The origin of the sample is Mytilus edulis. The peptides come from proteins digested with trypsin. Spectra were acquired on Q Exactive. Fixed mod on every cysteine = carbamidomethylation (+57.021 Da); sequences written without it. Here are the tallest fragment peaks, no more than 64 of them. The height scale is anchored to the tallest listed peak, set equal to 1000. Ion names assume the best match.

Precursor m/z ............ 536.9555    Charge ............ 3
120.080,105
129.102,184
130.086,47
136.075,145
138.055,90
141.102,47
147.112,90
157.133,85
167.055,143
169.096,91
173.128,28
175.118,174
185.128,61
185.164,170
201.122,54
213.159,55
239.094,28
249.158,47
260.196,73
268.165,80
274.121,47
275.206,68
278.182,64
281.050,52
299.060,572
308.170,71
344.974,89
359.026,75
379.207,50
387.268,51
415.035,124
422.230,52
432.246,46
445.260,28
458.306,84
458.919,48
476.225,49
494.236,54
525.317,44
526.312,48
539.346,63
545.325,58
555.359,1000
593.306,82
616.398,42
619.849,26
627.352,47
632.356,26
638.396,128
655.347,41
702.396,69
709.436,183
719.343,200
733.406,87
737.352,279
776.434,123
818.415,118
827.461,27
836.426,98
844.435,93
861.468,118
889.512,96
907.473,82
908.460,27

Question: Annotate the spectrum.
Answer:
ion	m/z
y1	175.118
y3	387.268
y4	458.306
y5	555.359
y5^2+	278.182
y6	702.396
b3	308.170
b4	379.207
b5	494.236
b6	593.306
b8	737.352
b9	836.426
b10	907.473
y6-CH4SO	638.396
y7-CH4SO	709.436
b5-H2O	476.225
b8-H2O	719.343
b9-H2O	818.415
PAV internal	268.165

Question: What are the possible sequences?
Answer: IGHADVGSVAM[+15.9949]PAVLR
Confidence: 0.99